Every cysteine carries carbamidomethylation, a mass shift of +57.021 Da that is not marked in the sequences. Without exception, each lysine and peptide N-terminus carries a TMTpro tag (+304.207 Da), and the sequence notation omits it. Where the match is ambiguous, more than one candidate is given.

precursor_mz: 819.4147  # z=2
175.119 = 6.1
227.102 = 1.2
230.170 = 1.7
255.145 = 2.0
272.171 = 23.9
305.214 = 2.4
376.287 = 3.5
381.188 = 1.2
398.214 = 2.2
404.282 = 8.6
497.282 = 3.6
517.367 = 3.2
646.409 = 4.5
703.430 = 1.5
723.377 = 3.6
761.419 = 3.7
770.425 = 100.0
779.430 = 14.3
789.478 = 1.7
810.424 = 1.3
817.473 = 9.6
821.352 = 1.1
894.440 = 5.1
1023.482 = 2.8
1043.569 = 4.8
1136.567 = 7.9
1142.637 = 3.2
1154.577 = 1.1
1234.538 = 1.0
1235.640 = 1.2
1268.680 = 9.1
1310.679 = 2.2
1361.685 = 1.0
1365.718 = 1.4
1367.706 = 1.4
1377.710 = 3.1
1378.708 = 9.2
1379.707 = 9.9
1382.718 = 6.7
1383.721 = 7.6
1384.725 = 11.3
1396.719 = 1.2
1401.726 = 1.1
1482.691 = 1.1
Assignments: 770.43 parent-H3PO4++; 272.17 y2+; 817.47 b5+; 1268.68 b10-H3PO4+; 404.28 b1+; 1136.57 y11-H3PO4+; 175.12 y1+; 894.44 y9-H3PO4+; 1043.57 b7+; 646.41 b3+; 723.38 y7-H3PO4+; 497.28 y5-H3PO4+; 376.29 a1+; 517.37 b2+; 1142.64 b8+; 1023.48 y10-H3PO4+; 305.21 cleaved tag; 398.21 y4-H3PO4+; 255.15 y2-NH3+; 789.48 a5+; 703.43 b4+; 227.10 internal-PE; 821.35 y7+; 1234.54 y11+
Top hit: VLEGNPEVGS[Phospho]PR (0.99)
Calculated monoisotopic mass: 1636.8146 Da
Precursor error: +0.1 ppm
Matched intensity: 72%
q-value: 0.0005
From protein: E3 ubiquitin-protein ligase pellino homolog 3 (PELI3, Q8N2H9)
Residues: 2-13
Order not shown by the fragments: P6-E7, G9-S10

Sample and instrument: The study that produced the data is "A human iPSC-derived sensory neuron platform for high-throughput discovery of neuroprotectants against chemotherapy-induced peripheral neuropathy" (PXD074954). organism=Homo sapiens. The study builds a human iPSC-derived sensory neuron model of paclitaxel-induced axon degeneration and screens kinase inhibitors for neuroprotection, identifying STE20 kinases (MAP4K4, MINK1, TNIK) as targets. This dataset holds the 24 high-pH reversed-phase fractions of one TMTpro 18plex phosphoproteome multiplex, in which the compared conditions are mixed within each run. Conditions of this sample: run type: fraction series; extract: Fe-NTA phosphopeptide enrichment; fraction: 23. Proteins were digested with trypsin. Measured on Orbitrap Ascend (HCD).